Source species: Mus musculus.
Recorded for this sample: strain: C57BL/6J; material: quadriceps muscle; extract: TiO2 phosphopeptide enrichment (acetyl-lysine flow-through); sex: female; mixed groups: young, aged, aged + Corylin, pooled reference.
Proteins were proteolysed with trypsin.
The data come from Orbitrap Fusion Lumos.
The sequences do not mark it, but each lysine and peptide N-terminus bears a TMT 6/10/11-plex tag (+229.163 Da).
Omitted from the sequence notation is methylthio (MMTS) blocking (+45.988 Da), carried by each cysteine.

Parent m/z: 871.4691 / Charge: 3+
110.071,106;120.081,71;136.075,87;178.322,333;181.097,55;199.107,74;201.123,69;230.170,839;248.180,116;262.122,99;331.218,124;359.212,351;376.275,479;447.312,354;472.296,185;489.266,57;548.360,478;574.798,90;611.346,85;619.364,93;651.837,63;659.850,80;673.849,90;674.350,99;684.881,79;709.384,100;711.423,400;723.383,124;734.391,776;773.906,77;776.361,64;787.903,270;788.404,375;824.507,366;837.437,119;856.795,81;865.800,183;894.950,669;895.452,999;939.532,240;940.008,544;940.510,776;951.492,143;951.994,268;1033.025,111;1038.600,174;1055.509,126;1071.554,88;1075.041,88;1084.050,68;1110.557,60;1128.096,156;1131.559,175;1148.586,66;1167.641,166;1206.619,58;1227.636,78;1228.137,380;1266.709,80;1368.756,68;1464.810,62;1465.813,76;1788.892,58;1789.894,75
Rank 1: EIFDSRGNPTVEVDLYTAK, probability 99%
PTMs: only the fixed ones | Elemental formula: C111[13C]8H188N26[15N]2O37 | Precursor error: -1.7 ppm | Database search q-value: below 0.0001
Peak annotations:
y1+ +K	376.275
y2+ +A	447.312
y3+ +T	548.360
y4+ +Y	711.423
y5+ +L	824.507
y6+ +D	939.532
y7+ +V	1038.600
y8+ +E	1167.641
y9+ +V	1266.709
y11+ +PT	1464.810
y15++	940.008
b1+ +E	359.212
b2+ +I	472.296
b3+ +F	619.364
b4+ +D	734.391
b6++ +SR	489.266
b8+ +GN	1148.586
b8++	574.798
b10++ +PT	673.849
b11++ +V	723.383
b12++ +E	787.903
b13++ +V	837.437
b14+ +D	1788.892
b14++	894.950
b15++ +L	951.492
b16++ +Y	1033.025
b8-NH3+	1131.559
b9-H2O+	1227.636
b17-NH3++	1075.041
b18-NH3++	1110.557
a1+	331.218
prec-NH3+++	865.800
internal PT-H2O	181.097
internal PT	199.107
internal TV	201.123
immonium F	120.081
immonium Y	136.075
cleaved tag	230.170
b10++ M+1	674.350
b12++ M+1	788.404
b14++ M+1	895.452
y15++ M+1	940.510
b15++ M+1	951.994
y11+ M+1	1465.813
b14+ M+1	1789.894